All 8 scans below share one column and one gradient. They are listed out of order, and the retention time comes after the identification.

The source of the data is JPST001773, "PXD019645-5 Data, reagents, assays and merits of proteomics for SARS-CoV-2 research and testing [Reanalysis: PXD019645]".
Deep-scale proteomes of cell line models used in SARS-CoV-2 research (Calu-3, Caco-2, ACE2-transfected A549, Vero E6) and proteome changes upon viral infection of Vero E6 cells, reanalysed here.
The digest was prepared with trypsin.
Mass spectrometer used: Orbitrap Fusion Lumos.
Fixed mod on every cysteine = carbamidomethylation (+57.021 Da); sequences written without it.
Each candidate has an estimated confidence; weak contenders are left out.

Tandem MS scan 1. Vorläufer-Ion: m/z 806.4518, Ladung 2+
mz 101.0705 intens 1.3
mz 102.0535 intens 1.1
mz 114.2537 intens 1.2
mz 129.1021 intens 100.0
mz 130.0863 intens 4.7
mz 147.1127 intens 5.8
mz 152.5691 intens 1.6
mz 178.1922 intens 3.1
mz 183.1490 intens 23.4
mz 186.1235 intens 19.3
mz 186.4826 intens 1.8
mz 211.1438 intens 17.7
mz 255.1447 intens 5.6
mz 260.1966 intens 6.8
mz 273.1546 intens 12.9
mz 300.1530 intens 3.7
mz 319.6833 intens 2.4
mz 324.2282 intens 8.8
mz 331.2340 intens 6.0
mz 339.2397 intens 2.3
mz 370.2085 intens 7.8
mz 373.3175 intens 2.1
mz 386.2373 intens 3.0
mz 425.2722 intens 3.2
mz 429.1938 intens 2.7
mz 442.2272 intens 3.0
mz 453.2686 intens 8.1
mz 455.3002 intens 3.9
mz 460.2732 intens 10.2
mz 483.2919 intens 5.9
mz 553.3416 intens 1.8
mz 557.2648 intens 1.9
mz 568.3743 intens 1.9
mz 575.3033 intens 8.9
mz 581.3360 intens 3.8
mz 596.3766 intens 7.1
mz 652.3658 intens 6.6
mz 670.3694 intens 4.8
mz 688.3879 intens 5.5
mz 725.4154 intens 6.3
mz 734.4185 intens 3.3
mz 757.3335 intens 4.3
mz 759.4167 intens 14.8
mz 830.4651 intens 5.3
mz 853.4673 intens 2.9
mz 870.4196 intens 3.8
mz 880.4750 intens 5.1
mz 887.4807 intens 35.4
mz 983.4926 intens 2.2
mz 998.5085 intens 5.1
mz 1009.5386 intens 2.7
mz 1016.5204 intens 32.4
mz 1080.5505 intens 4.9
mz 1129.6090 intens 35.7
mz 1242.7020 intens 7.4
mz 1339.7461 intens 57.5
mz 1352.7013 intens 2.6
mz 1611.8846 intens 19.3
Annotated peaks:
* 147.1127 = y1 +K
* 260.1966 = y2 +L
* 331.2340 = y3 +A
* 460.2732 = y4 +E
* 575.3033 = y5 +D
* 688.3879 = y6 +L
* 759.4167 = y7 +A
* 830.4651 = y8 +A
* 887.4807 = y9 +G
* 1016.5204 = y10 +E
* 1129.6090 = y11 +L
* 1242.7020 = y12 +I
* 1339.7461 = y13 +P
* 670.3694 = y13(2+)
* 734.4185 = y14(2+) +K
* 273.1546 = b3 +SGK
* 370.2085 = b4 +P
* 483.2919 = b5 +I
* 596.3766 = b6 +L
* 725.4154 = b7 +E
* 853.4673 = b9 +GA
* 1352.7013 = b14
* 129.1021 = y1-H2O
* 130.0863 = y1-NH3
* 998.5085 = y10-H2O
* 255.1447 = b3-H2O
* 455.3002 = a5
* 1611.8846 = parent
* 183.1490 = int(PI-CO)
* 186.1235 = int(GK)
* 211.1438 = int(PI)
* 300.1530 = int(LEG)
* 324.2282 = int(PIL)
* 339.2397 = int(KPI)
* 453.2686 = int(PILE)
* 102.0535 = imm. E
Top hit: SGKPILEGAALDEALK
Match probability: 99%
RT: 9.9 min

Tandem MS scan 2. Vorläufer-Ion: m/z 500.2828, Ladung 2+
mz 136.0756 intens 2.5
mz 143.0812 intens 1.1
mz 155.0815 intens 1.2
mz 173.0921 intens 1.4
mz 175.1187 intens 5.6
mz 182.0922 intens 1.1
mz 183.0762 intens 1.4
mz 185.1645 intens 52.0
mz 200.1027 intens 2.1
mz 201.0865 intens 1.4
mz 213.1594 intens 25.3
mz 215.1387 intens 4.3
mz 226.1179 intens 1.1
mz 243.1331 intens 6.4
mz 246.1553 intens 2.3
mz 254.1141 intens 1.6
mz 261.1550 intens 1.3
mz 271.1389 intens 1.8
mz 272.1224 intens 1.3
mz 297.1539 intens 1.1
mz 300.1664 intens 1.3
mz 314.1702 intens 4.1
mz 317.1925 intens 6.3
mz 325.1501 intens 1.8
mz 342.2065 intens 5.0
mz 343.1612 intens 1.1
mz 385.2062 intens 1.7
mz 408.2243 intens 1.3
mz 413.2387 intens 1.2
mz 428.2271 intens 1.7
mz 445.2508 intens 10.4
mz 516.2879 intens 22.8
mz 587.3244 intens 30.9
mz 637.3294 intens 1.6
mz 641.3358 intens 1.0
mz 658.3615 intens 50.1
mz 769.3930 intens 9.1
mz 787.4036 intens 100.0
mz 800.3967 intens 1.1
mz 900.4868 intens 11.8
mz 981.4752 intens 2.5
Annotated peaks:
* 175.1187 = y1 +R
* 246.1553 = y2 +A
* 317.1925 = y3 +A
* 445.2508 = y4 +Q
* 516.2879 = y5 +A
* 587.3244 = y6 +A
* 658.3615 = y7 +A
* 787.4036 = y8 +E
* 900.4868 = y9 +L
* 213.1594 = b2 +VL
* 413.2387 = b4 +EA
* 300.1664 = y3-NH3
* 428.2271 = y4-NH3
* 641.3358 = y7-NH3
* 769.3930 = y8-H2O
* 185.1645 = a2
* 143.0812 = int(AA)
* 173.0921 = int(EA-CO)
* 183.0762 = int(EA-H2O)
* 200.1027 = int(AQ)
* 201.0865 = int(EA)
* 215.1387 = int(LE-CO)
* 243.1331 = int(LE)
* 254.1141 = int(EAA-H2O)
* 271.1389 = int(AAQ)
* 272.1224 = int(EAA)
* 314.1702 = int(LEA)
* 343.1612 = int(EAAA)
* 385.2062 = int(LEAA)
Top hit: VLEAAAQAAR
Match probability: 99%
RT: 5.1 min

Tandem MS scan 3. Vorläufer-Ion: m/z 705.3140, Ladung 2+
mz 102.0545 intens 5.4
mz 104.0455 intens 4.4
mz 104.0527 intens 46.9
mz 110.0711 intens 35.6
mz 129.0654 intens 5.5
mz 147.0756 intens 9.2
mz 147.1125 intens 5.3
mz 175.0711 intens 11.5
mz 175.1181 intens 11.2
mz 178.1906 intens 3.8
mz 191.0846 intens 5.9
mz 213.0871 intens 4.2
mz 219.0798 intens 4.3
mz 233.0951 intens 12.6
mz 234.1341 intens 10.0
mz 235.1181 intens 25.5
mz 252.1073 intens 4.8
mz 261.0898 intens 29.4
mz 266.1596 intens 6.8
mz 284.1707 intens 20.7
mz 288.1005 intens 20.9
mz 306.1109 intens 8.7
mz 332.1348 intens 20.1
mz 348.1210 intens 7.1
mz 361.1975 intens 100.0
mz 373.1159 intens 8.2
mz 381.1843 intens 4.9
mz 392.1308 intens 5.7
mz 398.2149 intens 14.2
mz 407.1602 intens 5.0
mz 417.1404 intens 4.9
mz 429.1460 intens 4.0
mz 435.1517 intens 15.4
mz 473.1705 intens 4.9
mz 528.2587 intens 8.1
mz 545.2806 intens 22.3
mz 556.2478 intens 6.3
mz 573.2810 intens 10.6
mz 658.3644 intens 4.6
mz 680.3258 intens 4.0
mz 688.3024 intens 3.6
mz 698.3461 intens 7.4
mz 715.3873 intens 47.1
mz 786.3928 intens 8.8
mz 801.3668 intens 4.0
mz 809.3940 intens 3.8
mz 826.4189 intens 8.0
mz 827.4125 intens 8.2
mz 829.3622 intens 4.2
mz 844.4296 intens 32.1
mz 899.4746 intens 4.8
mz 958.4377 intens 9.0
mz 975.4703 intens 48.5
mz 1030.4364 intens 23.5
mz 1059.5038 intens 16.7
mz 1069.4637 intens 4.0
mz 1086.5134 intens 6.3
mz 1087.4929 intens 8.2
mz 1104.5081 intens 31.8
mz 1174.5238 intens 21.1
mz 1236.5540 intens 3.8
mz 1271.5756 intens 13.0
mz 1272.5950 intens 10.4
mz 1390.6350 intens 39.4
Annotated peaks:
* 147.1125 = y1 +K
* 284.1707 = y2 +H
* 398.2149 = y3 +N
* 545.2806 = y4 +F
* 658.3644 = y5 +I
* 715.3873 = y6 +G
* 844.4296 = y7 +E
* 975.4703 = y8 +M
* 1104.5081 = y9 +E
* 175.0711 = b2 +SS
* 306.1109 = b3 +M
* 435.1517 = b4 +E
* 266.1596 = y2-H2O
* 381.1843 = y3-NH3
* 528.2587 = y4-NH3
* 826.4189 = y7-H2O
* 958.4377 = y8-NH3
* 1087.4929 = y9-NH3
* 288.1005 = b3-H2O
* 417.1404 = b4-H2O
* 147.0756 = a2
* 407.1602 = a4
* 191.0846 = int(SM-CO)
* 219.0798 = int(SM)
* 233.0951 = int(ME-CO)
* 252.1073 = int(NH)
* 261.0898 = int(ME)
* 348.1210 = int(SME)
* 392.1308 = int(MEM)
* 102.0545 = imm. E
* 104.0527 = imm. M
* 110.0711 = imm. H
Top hit: SSMEMEGIFNHK
Match probability: 99%
RT: 8.6 min

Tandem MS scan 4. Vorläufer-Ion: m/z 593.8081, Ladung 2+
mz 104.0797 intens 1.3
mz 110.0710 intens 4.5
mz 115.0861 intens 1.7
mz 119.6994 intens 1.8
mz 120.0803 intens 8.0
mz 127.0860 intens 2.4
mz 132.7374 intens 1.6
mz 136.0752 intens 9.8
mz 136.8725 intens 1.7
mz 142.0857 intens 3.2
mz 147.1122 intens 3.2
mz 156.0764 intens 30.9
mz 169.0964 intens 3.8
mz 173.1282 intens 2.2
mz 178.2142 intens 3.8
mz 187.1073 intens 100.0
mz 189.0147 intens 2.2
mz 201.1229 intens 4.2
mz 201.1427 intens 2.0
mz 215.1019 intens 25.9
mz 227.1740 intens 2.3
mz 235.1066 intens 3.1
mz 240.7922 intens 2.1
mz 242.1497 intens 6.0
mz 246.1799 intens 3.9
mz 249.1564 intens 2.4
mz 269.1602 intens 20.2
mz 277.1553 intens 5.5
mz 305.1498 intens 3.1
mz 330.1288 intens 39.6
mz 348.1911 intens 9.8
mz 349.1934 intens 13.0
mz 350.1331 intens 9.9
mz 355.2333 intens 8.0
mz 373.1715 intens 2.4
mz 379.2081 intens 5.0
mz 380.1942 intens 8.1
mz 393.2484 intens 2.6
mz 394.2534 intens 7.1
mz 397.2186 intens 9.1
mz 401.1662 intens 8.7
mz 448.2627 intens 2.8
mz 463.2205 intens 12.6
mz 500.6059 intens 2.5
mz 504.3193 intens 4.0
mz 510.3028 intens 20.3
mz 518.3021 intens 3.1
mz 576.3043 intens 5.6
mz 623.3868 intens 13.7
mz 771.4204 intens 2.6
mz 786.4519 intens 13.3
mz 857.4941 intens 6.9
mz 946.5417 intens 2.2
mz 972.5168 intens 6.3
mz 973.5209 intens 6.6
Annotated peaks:
* 156.0764 = y1 +H
* 269.1602 = y2 +L
* 397.2186 = y3 +Q
* 510.3028 = y4 +L
* 623.3868 = y5 +L
* 786.4519 = y6 +Y
* 857.4941 = y7 +A
* 972.5168 = y8 +D
* 215.1019 = b2 +DV
* 330.1288 = b3 +D
* 401.1662 = b4 +A
* 379.2081 = y3-H2O
* 380.1942 = y3-NH3
* 187.1073 = a2
* 373.1715 = a4
* 227.1740 = int(LL)
* 235.1066 = int(AY)
* 242.1497 = int(LQ)
* 277.1553 = int(YL)
* 348.1911 = int(AYL)
* 350.1331 = int(DAY)
* 355.2333 = int(LLQ)
* 463.2205 = int(DAYL)
* 110.0710 = imm. H
* 136.0752 = imm. Y
* 973.5209 = y8 13C
Top hit: DVDAYLLQLH
Match probability: 99%
RT: 14.5 min

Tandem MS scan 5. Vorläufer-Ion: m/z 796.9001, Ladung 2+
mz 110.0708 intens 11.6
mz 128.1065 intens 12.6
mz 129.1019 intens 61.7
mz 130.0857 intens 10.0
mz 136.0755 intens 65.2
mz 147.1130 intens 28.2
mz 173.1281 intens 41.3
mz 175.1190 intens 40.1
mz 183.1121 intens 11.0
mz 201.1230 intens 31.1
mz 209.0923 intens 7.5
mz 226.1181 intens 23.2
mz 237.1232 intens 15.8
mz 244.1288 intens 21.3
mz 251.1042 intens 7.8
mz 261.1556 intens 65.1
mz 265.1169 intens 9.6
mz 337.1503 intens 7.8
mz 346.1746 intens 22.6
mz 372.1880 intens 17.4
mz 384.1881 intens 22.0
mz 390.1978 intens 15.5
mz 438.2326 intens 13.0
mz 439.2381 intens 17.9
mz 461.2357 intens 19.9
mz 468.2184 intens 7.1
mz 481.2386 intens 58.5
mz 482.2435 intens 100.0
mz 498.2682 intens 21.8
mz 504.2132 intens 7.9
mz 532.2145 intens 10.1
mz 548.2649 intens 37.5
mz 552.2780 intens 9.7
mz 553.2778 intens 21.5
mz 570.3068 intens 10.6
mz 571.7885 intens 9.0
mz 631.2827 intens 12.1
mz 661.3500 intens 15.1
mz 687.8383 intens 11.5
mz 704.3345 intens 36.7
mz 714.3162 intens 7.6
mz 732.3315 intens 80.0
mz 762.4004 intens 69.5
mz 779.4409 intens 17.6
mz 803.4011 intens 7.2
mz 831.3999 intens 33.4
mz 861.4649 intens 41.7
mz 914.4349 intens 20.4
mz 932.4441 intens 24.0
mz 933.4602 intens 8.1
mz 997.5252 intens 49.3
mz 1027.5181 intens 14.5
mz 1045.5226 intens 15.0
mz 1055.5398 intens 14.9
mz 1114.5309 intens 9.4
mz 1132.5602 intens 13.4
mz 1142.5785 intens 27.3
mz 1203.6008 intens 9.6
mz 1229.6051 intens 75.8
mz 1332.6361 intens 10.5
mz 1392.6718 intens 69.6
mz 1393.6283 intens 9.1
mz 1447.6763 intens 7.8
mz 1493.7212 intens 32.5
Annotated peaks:
* 147.1130 = y1 +K
* 261.1556 = y2 +N
* 390.1978 = y3 +E
* 461.2357 = y4 +A
* 548.2649 = y5 +S
* 661.3500 = y6 +L
* 762.4004 = y7 +T
* 861.4649 = y8 +V
* 1055.5398 = y10 +GH
* 1142.5785 = y11 +S
* 571.7885 = y11(2+)
* 1229.6051 = y12 +S
* 1392.6718 = y13 +Y
* 1493.7212 = y14 +T
* 201.1230 = b2 +VT
* 732.3315 = b7
* 831.3999 = b8 +V
* 932.4441 = b9 +T
* 1045.5226 = b10 +L
* 1132.5602 = b11 +S
* 1203.6008 = b12 +A
* 1332.6361 = b13 +E
* 129.1019 = y1-H2O
* 130.0857 = y1-NH3
* 244.1288 = y2-NH3
* 372.1880 = y3-H2O
* 687.8383 = y13-H2O(2+)
* 183.1121 = b2-H2O
* 346.1746 = b3-H2O
* 714.3162 = b7-H2O
* 914.4349 = b9-H2O
* 1027.5181 = b10-H2O
* 173.1281 = a2
* 704.3345 = a7
* 803.4011 = a8
* 237.1232 = int(TY-CO)
* 251.1042 = int(YS)
* 265.1169 = int(TY)
* 110.0708 = imm. H
* 136.0755 = imm. Y
Top hit: VTYSSGHVTLSAENK
Match probability: 99%
RT: 5.4 min

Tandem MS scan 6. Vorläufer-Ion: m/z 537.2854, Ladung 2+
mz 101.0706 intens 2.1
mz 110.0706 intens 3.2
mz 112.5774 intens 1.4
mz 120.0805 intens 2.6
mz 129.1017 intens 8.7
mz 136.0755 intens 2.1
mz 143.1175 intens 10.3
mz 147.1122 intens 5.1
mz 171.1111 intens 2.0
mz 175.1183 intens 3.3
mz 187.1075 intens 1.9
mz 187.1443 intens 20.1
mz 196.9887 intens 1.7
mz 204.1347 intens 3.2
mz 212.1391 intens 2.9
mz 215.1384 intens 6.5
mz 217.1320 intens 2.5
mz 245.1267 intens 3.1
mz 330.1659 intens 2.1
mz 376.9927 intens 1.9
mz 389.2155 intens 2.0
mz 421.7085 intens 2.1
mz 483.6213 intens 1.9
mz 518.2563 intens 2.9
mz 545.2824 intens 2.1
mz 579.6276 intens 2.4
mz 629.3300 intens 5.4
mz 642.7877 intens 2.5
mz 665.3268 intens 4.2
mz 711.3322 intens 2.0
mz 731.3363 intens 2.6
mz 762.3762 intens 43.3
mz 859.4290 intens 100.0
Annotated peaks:
* 147.1122 = y1 +K
* 204.1347 = y2 +G
* 389.2155 = y4 +AN
* 518.2563 = y5 +E
* 665.3268 = y6 +F
* 762.3762 = y7 +P
* 859.4290 = y8 +P
* 215.1384 = b2 +TL
* 129.1017 = y1-H2O
* 187.1075 = y2-NH3
* 421.7085 = y8-NH3(2+)
* 187.1443 = a2
* 217.1320 = int(PF-CO)
* 245.1267 = int(PF)
* 120.0805 = imm. F
Top hit: TLPPFEANGK
Match probability: 99%
RT: 7.8 min

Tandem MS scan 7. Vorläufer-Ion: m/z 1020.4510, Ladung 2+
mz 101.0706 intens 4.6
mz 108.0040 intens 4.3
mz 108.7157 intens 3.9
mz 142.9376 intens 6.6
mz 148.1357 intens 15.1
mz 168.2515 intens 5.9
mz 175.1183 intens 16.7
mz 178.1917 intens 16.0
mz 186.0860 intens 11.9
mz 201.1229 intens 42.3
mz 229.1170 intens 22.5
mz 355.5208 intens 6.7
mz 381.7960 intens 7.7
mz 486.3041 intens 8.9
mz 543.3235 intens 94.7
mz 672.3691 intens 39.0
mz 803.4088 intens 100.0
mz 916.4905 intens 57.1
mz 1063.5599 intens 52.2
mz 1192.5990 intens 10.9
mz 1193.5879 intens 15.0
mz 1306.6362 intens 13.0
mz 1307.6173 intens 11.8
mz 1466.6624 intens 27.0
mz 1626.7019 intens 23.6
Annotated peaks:
* 175.1183 = y1 +R
* 486.3041 = y4 +PLT
* 543.3235 = y5 +G
* 672.3691 = y6 +E
* 803.4088 = y7 +M
* 916.4905 = y8 +I
* 1063.5599 = y9 +F
* 1192.5990 = y10 +E
* 1306.6362 = y11 +N
* 1466.6624 = y12 +C
* 1626.7019 = y13 +C
* 229.1170 = b2 +DI
* 201.1229 = a2
* 186.0860 = int(GQ)
* 101.0706 = imm. Q
Top hit: DIGQCCNEFIMEGPLTR
Match probability: 99%
RT: 13.9 min

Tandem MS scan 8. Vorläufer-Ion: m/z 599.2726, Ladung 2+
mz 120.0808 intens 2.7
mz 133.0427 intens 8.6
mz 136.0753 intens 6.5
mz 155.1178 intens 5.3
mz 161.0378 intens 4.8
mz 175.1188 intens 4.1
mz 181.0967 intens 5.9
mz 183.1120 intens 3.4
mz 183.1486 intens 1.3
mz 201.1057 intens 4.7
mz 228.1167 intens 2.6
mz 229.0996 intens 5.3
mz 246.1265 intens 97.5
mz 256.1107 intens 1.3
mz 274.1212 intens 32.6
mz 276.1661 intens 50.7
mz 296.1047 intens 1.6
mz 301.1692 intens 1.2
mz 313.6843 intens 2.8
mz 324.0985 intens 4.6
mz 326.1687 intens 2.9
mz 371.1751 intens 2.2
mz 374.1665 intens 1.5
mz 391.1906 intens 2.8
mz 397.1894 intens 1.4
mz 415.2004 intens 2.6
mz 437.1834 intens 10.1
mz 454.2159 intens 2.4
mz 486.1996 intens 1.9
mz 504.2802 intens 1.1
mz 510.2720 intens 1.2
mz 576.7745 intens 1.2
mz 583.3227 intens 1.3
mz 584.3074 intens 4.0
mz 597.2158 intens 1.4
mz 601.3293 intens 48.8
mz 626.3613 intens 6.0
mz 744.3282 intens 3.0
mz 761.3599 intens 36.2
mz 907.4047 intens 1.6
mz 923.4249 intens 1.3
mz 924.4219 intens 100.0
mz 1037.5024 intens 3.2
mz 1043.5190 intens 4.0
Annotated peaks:
* 175.1188 = y1 +R
* 276.1661 = y2 +T
* 391.1906 = y3 +D
* 504.2802 = y4 +I
* 601.3293 = y5 +P
* 301.1692 = y5(2+)
* 761.3599 = y6 +C
* 924.4219 = y7 +Y
* 1037.5024 = y8 +I
* 274.1212 = b2 +CI
* 437.1834 = b3 +Y
* 597.2158 = b4 +C
* 374.1665 = y3-NH3
* 583.3227 = y5-H2O
* 584.3074 = y5-NH3
* 744.3282 = y6-NH3
* 907.4047 = y7-NH3
* 256.1107 = b2-H2O
* 133.0427 = a1
* 246.1265 = a2
* 296.1047 = int(YC-CO)
* 324.0985 = int(YC)
* 326.1687 = int(PID)
* 371.1751 = int(CPI)
* 486.1996 = int(CPID)
* 136.0753 = imm. Y
Top hit: CIYCPIDTR
Match probability: 99%
RT: 8.2 min